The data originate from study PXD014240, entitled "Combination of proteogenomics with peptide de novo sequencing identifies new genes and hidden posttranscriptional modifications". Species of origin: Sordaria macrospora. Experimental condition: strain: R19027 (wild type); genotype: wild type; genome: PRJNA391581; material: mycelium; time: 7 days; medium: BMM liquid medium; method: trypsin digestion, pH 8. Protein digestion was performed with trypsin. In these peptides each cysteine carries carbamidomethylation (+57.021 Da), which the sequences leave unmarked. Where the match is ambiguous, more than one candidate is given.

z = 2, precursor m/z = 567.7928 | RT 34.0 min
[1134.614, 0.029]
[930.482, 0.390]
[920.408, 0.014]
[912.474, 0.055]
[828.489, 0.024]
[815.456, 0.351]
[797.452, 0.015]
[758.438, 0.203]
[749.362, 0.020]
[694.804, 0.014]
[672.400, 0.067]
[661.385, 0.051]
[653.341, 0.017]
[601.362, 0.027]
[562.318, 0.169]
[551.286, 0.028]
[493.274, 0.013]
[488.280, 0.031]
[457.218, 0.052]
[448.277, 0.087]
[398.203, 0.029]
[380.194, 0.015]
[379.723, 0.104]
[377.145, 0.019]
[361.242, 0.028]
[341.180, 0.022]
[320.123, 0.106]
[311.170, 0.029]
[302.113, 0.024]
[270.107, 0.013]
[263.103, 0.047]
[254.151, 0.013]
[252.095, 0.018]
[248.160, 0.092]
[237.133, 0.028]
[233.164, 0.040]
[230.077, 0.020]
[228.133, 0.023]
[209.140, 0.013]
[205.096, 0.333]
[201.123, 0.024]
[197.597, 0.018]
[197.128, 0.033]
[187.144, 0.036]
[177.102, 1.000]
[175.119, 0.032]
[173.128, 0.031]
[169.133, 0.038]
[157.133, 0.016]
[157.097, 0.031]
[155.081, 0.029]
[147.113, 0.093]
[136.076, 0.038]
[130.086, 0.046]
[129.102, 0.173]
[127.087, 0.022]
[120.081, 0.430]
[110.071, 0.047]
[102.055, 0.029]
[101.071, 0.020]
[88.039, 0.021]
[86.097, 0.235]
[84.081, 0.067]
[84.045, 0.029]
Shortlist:
- GFN[Deamidated]GPVNSITK | 99%
Modified residues: deamidation on N3
Elemental formula: C50H79N13O17
Calculated monoisotopic mass: 1133.5717 Da
Matched intensity: 84%
Bond coverage: 9 of 10
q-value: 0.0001
From protein: Cellular morphogenesis protein (SMACR_00426, A0A8S8ZSJ4)
Residues: 207-217
Organism: Sordaria macrospora
Neutral mass: 1133.571 Da
Interpreted peaks: a2 at 177.102 | imm F at 120.081 | y9 at 930.482 | y8 at 815.456 | b2 at 205.096 | imm L/I at 86.097 | y7 at 758.438 | y1-H2O at 129.102 | y5 at 562.318 | b3 at 320.123 | y7 2+ at 379.723 | y1 at 147.113 | y2 at 248.160 | y4 at 448.277 | imm K-NH3 at 84.081 | y9-H2O at 912.474 | y6 at 661.385 | internal FN[Deamidated] at 263.103 | y1-NH3 at 130.086 | internal PV-CO at 169.133 | internal PV at 197.128 | internal SI-CO at 173.128 | internal GP at 155.081 | internal PVNS at 398.203 | internal PVN at 311.170 | y3 at 361.242 | internal SI at 201.123 | b3-H2O at 302.113 | internal GP-CO at 127.087 | b4 at 377.145 | y8-H2O at 797.452 | internal N[Deamidated]GP at 270.107 | internal GPV at 254.151